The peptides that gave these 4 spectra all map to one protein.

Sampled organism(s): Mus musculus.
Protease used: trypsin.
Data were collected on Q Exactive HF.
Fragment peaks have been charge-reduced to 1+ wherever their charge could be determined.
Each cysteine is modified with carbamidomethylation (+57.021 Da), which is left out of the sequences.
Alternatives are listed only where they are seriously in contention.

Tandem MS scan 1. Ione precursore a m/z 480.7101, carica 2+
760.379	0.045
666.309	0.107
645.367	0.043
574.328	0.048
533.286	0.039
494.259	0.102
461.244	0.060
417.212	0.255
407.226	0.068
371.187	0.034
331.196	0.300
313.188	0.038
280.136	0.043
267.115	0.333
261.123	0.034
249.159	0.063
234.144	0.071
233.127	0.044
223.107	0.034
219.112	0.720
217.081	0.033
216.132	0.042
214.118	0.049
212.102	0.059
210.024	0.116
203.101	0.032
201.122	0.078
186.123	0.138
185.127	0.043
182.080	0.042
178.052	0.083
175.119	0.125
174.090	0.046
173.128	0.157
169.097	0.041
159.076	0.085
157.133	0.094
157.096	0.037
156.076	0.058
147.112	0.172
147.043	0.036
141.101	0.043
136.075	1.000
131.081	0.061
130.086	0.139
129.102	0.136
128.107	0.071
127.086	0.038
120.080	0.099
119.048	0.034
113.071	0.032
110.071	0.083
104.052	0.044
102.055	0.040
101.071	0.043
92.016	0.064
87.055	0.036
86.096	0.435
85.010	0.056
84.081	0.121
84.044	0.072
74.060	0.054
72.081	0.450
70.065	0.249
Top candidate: YMGDYPSK
Confidence: very strong, 99%
Labelled peaks: 70.065: immonium P | 84.081: immonium K-NH3 | 104.052: immonium M | 129.102: y1-H2O | 130.086: y1-NH3 | 136.075: immonium Y | 147.112: y1 | 216.132: y2-H2O | 234.144: y2 | 267.115: a2 | 313.188: y3-H2O | 331.196: y3 | 494.259: y4 | 666.309: y6

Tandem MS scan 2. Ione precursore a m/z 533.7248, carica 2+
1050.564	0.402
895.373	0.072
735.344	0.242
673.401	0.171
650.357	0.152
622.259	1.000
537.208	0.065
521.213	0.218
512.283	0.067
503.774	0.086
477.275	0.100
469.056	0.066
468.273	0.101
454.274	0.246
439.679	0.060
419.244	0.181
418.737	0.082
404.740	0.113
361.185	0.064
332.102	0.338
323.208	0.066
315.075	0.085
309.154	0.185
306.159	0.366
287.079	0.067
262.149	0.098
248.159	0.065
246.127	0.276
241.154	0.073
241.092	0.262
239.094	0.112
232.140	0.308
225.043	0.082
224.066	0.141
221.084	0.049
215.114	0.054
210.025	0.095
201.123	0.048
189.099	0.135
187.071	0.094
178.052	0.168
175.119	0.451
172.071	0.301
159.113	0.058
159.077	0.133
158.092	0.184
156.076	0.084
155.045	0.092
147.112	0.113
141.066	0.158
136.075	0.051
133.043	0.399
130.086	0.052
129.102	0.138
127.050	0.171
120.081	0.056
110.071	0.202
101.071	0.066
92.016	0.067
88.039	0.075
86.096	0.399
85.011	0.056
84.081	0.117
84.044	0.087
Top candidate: GNCITCEGR
Confidence: very strong, 99%
Labelled peaks: 84.044: immonium E-H2O | 86.096: immonium L/I | 133.043: immonium C(cam) | 155.045: b2-NH3 | 158.092: y1-NH3 | 172.071: b2 | 175.119: y1 | 215.114: y2-NH3 | 232.140: y2 | 315.075: b3-NH3 | 332.102: b3 | 361.185: y3 | 439.679: y7-NH3++ | 521.213: y4 | 622.259: y5 | 735.344: y6 | 895.373: y7

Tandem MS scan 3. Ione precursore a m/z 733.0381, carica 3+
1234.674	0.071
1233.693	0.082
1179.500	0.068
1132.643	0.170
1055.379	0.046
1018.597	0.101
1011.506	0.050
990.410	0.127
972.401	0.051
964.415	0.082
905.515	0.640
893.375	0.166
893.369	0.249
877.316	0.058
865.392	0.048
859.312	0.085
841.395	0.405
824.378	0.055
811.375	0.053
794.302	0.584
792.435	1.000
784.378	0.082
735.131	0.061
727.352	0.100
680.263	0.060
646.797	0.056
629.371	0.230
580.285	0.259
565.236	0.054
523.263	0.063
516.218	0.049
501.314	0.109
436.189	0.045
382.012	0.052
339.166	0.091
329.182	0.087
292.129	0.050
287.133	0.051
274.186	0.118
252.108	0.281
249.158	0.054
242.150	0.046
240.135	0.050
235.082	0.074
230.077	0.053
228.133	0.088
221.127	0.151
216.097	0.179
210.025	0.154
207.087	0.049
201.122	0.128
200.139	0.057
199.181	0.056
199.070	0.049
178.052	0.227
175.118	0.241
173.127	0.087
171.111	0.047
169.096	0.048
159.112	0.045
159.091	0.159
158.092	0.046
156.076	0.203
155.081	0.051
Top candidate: HNPSEDNVATNLIYQQVVR
Confidence: very strong, 99%
Labelled peaks: 158.092: y1-NH3 | 171.111: internal VA | 175.118: y1 | 200.139: internal NL-CO | 216.097: internal TN | 228.133: internal NL | 230.077: internal DN | 235.082: b2-NH3 | 252.108: b2 | 274.186: y2 | 287.133: internal ATN | 292.129: internal YQ | 329.182: internal TNL | 436.189: b4 | 501.314: y4 | 565.236: b5 | 629.371: y5 | 646.797: b12++ | 680.263: b6 | 727.352: prec-NH3+++ | 792.435: y6 | 794.302: b7 | 893.375: b8 | 905.515: y7 | 964.415: b9 | 1018.597: y8 | 1132.643: y9 | 1179.500: b11 | 1233.693: y10

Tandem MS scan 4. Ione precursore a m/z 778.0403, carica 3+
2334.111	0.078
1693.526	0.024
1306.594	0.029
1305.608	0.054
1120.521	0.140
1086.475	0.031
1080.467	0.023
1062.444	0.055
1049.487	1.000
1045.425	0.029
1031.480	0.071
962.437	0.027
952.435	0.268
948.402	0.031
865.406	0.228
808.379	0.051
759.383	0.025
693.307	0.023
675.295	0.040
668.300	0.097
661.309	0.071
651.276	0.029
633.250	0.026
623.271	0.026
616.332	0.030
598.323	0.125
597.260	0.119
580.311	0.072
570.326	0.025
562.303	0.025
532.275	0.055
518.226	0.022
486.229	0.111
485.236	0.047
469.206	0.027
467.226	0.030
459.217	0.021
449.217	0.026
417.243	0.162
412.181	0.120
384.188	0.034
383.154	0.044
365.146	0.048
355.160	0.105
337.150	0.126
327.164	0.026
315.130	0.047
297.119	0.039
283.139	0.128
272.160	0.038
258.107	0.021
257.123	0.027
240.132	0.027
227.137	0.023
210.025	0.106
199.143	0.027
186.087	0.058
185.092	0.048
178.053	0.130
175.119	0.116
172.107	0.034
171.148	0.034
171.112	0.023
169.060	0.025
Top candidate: LGTSGSLPGQEGQAPSGFEDLER
Confidence: very strong, 99%
Labelled peaks: 171.112: b2 | 175.119: y1 | 185.092: internal PS | 186.087: internal GQ | 257.123: internal GQA | 258.107: internal QE | 272.160: b3 | 283.139: internal PGQ | 297.119: internal GQE-H2O | 315.130: internal GQE | 384.188: internal QAPS | 412.181: internal PGQE | 417.243: y3 | 469.206: internal PGQEG | 485.236: b6-H2O | 518.226: internal PSGFE | 532.275: y4 | 597.260: internal PGQEGQ | 598.323: b7-H2O | 616.332: b7 | 633.250: internal PSGFED | 661.309: y5 | 808.379: y6 | 865.406: y7 | 952.435: y8 | 1031.480: y9-H2O | 1049.487: y9 | 1120.521: y10 | 1305.608: y12

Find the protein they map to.
Unconventional myosin-VIIa (Myo7a, P97479).